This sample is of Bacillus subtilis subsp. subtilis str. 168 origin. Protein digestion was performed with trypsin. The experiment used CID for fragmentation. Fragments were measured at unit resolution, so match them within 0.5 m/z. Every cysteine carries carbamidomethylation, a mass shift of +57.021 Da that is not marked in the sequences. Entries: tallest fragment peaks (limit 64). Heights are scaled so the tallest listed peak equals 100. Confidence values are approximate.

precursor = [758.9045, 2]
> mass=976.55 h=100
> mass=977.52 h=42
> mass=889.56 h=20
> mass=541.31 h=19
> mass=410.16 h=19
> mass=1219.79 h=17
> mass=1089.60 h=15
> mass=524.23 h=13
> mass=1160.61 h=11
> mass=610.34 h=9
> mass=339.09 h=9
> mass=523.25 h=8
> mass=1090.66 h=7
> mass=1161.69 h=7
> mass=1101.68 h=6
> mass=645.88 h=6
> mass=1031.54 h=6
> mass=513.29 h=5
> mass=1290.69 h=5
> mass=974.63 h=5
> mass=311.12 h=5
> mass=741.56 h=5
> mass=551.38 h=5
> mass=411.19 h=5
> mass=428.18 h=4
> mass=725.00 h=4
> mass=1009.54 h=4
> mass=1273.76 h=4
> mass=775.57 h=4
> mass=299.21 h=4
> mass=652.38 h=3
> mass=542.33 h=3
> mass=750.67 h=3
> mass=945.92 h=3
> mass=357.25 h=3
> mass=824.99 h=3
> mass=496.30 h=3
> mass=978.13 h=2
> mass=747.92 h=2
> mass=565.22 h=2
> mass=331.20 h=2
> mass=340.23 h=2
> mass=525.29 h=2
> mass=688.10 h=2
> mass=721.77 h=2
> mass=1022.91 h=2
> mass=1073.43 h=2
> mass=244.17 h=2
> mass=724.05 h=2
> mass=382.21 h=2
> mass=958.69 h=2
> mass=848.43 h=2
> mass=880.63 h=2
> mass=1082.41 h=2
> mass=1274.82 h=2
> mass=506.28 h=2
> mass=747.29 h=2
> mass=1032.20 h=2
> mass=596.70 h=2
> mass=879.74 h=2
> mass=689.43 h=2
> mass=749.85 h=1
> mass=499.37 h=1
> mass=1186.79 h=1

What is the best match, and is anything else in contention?
ENIALPNLSSFSPK - 0.99

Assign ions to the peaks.
y3 = 331.20; b3-H2O = 339.09; b3 = 357.25; b4-H2O = 410.16; b4 = 428.18; a5 = 513.29; b5-H2O = 523.25; b5-NH3 = 524.23; b5-NH3 iso1 = 525.29; b5 = 541.31; b5 iso1 = 542.33; y5 = 565.22; a6 = 610.34; y6 = 652.38; y9 = 976.55; y9 iso1 = 977.52; y10 = 1089.60; y10 iso1 = 1090.66; y11 = 1160.61; y11 iso1 = 1161.69

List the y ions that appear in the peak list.
y3, y5, y6, y9, y10 and y11.

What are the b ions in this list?
b3, b4 and b5.